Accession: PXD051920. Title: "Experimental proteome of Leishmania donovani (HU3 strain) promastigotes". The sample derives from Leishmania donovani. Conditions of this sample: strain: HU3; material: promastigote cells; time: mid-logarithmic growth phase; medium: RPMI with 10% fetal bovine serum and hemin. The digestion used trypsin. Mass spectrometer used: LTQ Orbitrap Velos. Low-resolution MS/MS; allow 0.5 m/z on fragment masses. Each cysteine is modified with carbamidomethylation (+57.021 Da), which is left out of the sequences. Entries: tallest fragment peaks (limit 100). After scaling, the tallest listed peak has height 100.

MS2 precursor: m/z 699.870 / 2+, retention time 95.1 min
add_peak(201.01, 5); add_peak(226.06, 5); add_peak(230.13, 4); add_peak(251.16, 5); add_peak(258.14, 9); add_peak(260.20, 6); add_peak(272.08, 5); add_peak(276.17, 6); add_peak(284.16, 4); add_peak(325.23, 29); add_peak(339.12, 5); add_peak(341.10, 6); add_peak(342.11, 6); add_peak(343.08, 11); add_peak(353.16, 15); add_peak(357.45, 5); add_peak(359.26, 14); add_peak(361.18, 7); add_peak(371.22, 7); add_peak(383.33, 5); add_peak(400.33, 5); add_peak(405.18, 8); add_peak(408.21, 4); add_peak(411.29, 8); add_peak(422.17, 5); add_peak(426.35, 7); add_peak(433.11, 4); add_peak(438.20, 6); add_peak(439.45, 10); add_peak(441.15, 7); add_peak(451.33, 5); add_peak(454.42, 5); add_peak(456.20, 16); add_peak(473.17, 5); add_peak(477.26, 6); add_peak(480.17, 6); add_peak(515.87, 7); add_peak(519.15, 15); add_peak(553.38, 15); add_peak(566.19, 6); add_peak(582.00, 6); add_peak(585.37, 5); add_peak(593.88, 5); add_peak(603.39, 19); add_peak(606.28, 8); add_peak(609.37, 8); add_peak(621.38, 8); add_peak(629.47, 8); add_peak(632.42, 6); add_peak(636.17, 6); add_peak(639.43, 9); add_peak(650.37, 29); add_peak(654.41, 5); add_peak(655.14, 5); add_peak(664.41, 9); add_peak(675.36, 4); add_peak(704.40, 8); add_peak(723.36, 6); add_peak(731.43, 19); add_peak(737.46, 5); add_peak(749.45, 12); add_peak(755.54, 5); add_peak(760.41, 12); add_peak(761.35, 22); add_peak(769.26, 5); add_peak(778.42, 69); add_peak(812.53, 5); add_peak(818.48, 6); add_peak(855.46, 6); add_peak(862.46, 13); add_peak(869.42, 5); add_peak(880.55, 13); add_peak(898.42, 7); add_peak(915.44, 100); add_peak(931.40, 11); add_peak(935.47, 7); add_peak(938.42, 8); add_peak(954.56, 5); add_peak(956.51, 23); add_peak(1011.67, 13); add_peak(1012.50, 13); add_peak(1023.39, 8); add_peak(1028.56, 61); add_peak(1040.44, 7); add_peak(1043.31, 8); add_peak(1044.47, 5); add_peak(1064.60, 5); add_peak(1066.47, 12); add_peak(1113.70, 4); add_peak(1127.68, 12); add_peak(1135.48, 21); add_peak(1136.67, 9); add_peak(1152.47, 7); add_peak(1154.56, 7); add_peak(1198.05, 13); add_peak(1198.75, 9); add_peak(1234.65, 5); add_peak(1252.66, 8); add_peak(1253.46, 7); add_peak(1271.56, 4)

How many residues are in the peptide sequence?
12 residues in total.

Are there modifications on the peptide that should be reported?
No, none to report.

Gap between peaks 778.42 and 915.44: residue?
gap=137.02; residue=histidine (H); residue mass=137.06

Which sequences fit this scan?
1) EAAVLHQMCLVK (0.99)

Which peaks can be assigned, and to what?
359.26 (y(3)+), 650.37 (y(5)+), 778.42 (y(6)+), 915.44 (y(7)+), 1028.56 (y(8)+), 1127.68 (y(9)+), 1198.75 (y(10)+), 201.01 (b(2)+), 272.08 (b(3)+), 371.22 (b(4)+), 621.38 (b(6)+), 749.45 (b(7)+), 880.55 (b(8)+), 1040.44 (b(9)+), 632.42 (y(5)-H2O+), 760.41 (y(6)-H2O+), 761.35 (y(6)-NH3+), 898.42 (y(7)-NH3+), 353.16 (b(4)-H2O+), 603.39 (b(6)-H2O+), 731.43 (b(7)-H2O+), 862.46 (b(8)-H2O+), 1023.39 (b(9)-NH3+), 1135.48 (b(10)-H2O+), 1234.65 (b(11)-H2O+), 1136.67 (b(10)-H2O+ 13C)

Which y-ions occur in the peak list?
y3, y5, y6, y7, y8, y9 and y10.

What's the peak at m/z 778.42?
m/z 778.42 represents y(6)+, namely the last 6 residues (QMCLVK), charge 1+.

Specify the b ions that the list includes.
b2, b3, b4, b6, b7, b8 and b9.